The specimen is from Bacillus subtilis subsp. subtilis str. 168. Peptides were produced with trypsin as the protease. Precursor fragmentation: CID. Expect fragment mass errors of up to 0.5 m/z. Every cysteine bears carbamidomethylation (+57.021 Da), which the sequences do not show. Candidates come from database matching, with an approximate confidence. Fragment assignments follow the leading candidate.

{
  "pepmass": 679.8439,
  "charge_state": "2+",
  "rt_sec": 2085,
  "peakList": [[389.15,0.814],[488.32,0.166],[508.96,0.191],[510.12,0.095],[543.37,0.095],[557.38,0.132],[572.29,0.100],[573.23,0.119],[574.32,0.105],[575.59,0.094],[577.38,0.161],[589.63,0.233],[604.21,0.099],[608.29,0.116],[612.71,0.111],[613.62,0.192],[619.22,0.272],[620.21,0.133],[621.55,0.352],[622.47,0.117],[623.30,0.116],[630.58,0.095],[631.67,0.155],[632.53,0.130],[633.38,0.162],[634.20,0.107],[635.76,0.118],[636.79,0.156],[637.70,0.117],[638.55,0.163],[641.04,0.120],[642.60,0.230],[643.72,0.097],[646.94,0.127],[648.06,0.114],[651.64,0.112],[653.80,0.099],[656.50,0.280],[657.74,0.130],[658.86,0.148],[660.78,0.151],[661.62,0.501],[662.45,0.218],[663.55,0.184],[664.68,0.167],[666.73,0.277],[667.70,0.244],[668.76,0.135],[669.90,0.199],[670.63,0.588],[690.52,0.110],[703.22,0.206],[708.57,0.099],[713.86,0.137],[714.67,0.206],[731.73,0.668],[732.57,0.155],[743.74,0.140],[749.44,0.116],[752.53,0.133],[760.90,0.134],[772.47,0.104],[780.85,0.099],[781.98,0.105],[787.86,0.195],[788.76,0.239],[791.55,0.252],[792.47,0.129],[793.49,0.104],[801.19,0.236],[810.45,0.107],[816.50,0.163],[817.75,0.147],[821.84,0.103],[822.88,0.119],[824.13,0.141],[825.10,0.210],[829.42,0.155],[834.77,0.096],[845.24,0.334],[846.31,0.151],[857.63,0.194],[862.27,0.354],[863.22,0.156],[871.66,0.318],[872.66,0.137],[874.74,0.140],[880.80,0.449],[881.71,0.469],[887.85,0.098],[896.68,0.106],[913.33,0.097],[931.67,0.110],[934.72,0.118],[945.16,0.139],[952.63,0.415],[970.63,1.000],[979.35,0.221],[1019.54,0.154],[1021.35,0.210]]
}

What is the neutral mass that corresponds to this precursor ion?
With 1.00728 as the proton mass, (m/z − 1.00728) × 2 = 1357.673 Da.

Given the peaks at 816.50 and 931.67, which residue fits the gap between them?
The gap amounts to 115.17; the matching residue is aspartate (D) at residue mass 115.03.

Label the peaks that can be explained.
970.63 b9
389.15 y4
670.63 p-H2O 2+
952.63 b9-H2O
871.66 b8
656.50 b6
488.32 y5
816.50 y8
872.66 b8 isotope
931.67 y9
543.37 b5

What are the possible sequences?
EKGIDLSQVPTGD, 98%

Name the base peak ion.
The peak at m/z 970.63 is assigned to b9, which represents the first 9 residues (EKGIDLSQV), charge 1+.

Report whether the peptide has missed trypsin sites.
1 left uncut: after K2.

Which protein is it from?
Dihydrolipoyllysine-residue succinyltransferase component of 2-oxoglutarate dehydrogenase complex (odhB, P16263), residues 134 to 146.